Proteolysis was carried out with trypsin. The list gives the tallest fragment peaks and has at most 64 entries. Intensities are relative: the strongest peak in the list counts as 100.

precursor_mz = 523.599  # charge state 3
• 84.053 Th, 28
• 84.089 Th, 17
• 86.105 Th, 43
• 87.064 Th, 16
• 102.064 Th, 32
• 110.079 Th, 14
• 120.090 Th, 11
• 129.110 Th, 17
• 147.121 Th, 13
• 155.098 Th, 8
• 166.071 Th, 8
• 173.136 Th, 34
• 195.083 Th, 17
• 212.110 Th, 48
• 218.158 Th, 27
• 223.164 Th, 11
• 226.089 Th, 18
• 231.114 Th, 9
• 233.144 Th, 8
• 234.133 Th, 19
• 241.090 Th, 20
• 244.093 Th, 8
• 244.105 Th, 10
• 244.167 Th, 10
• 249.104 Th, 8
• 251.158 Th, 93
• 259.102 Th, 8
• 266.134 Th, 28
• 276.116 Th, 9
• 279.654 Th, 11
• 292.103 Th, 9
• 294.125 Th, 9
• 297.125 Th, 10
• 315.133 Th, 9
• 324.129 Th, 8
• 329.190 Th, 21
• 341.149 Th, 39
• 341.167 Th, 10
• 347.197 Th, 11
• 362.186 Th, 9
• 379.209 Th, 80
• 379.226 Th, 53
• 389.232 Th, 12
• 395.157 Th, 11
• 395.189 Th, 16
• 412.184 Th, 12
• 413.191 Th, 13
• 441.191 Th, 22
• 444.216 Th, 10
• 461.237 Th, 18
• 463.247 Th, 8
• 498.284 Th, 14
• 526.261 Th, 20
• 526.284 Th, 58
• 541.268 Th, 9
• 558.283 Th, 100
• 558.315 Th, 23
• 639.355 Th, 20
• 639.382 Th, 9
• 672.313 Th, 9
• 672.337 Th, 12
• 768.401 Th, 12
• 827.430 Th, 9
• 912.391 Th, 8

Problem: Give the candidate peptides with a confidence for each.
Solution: IHQFLEENPNEAK (0.99)

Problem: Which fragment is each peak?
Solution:
233.14,b2-H2O
315.13,internal NEA
347.20,y3
362.19,b3-NH3
379.21,b3
412.18,internal PNEA
413.19,internal HQF
444.22,y4-NH3
461.24,y4
498.28,a4
526.28,b4
541.27,y5-NH3
558.28,y5
639.36,b5
672.34,y6
768.40,b6
912.39,y8-H2O

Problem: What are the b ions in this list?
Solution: b3, b4, b5 and b6.